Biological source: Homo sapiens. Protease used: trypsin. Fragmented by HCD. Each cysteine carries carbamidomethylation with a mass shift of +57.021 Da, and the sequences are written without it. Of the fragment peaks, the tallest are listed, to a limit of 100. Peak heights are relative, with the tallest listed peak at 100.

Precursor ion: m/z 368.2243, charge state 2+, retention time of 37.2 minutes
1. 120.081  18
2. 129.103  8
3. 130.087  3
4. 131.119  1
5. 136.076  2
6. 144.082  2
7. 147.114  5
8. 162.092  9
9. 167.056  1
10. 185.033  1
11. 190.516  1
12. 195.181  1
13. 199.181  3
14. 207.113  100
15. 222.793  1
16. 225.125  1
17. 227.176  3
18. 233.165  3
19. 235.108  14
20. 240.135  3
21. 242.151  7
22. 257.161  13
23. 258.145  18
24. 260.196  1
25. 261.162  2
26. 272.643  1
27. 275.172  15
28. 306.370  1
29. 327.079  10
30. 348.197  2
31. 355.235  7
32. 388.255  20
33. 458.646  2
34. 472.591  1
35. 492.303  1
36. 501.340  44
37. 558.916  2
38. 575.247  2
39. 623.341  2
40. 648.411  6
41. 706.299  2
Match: SFILQK
Assignment confidence: secure
PTMs: none; Formula: C35H58N8O9; Monoisotopic mass: 734.4327 Da; Mass error: +1.9 ppm; Explained intensity: 86%; From protein: CUE domain-containing protein 2 (CUEDC2, Q9H467); Position in protein: 214-219; Species: Homo sapiens; Neutral mass: 734.434 Da; Residues the ladder does not order: none
Peak annotations: {"207.113": "a2", "501.340": "y4", "388.255": "y3", "258.145": "y2-NH3", "120.081": "F immonium", "275.172": "y2", "235.108": "b2", "257.161": "y2-H2O", "129.103": "y1-H2O", "242.151": "internal-LQ", "355.235": "internal-ILQ", "648.411": "y5", "147.114": "y1", "199.181": "internal-IL-CO", "130.087": "y1-NH3", "227.176": "internal-IL", "233.165": "internal-FI-CO", "261.162": "internal-FI", "348.197": "b3"}